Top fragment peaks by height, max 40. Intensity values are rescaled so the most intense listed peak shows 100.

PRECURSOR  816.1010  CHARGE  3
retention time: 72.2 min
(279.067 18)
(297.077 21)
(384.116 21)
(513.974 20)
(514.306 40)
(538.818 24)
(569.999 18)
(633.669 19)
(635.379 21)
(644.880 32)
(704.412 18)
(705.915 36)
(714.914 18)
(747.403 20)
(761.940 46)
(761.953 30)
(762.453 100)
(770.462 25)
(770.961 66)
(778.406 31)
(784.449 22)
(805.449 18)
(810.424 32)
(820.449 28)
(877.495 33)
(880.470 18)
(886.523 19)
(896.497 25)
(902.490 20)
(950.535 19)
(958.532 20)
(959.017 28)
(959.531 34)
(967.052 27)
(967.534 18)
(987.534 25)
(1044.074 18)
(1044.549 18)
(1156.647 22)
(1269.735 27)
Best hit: DNNGLYTEPRPIGTRYLTRPL
Confidence: tentative, 60%
Observed mass: 2445.281 Da
Matched peaks: y6 (762.453); y13-NH3++ (761.940); precursor-NH3+++ (810.424); y16++ (967.052); y11-NH3 (1269.735); y13++ (770.462); y9++ (538.818); b4-NH3 (384.116); y11-NH3++ (635.379); y16-NH3++ (958.532)

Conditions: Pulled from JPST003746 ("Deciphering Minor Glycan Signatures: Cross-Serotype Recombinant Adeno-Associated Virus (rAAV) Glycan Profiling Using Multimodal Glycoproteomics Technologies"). The sample: organism: adeno-associated virus (recombinant vector); material: purified recombinant AAV vector preparation. The proteins underwent Asp-N digestion. The instrument was timsTOF fleX MALDI-2.